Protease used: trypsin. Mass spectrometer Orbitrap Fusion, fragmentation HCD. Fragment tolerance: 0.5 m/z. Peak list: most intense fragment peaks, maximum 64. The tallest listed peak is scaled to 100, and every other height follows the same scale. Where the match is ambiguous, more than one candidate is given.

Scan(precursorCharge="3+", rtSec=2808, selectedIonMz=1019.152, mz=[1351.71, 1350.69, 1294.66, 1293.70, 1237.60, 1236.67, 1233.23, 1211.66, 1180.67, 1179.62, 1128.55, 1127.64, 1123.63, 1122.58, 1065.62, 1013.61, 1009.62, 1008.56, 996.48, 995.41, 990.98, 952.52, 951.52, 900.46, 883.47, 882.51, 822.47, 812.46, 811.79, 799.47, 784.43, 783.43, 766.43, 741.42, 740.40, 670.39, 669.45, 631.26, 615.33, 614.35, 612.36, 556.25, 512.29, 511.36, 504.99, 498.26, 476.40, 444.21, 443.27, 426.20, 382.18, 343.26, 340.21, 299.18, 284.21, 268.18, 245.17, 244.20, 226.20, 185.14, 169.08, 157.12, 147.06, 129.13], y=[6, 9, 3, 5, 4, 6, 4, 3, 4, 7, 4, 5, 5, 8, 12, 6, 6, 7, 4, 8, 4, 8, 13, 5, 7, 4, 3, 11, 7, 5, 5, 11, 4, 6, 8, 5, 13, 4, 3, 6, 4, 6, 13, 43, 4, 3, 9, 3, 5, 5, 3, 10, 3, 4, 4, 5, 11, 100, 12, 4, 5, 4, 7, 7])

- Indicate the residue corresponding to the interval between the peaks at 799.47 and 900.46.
  Observed 100.99, residue mass 101.05, matched to threonine (T).

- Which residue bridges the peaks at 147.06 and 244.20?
  The difference is 97.14, which corresponds to proline (P), residue mass 97.05.

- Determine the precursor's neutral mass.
  Subtract 1.00728 from the m/z and multiply the result by 3: 3054.434 Da.

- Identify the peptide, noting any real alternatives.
  AINGSMGPATLNTSSSSEGGGGGGGPANGTPAVPK [confident]

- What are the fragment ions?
  - 147.06: y1 +K
- 244.20: y2 +P
- 343.26: y3 +V
- 511.36: y5 +PA
- 612.36: y6 +T
- 669.45: y7 +G
- 783.43: y8 +N
- 951.52: y10 +PA
- 476.40: y10²⁺
- 1008.56: y11 +G
- 1065.62: y12 +G
- 1122.58: y13 +G
- 1179.62: y14 +G
- 1236.67: y15 +G
- 1293.70: y16 +G
- 740.40: y18²⁺ +EG
- 185.14: b2 +AI
- 299.18: b3 +N
- 443.27: b5 +GS
- 631.26: b7 +MG
- 799.47: b9 +PA
- 900.46: b10 +T
- 1127.64: b12 +LN
- 129.13: y1-H2O
- 226.20: y2-H2O
- 766.43: y8-NH3
- 426.20: b5-NH3
- 556.25: b6-H2O
- 614.35: b7-NH3
- 883.47: b10-NH3
- 1211.66: b13-NH3
- 157.12: a2
- 1350.69: y17 or y31²⁺
- 512.29: y5 iso1
- 670.39: y7 iso1
- 784.43: y8 iso1
- 952.52: y10 iso1
- 1009.62: y11 iso1
- 1123.63: y13 iso1
- 1128.55: b12 iso1
- 1180.67: y14 iso1
- 1237.60: y15 iso1
- 1294.66: y16 iso1

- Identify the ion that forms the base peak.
  That's y2 at m/z 244.20, in other words the last 2 residues (PK), charge 1+.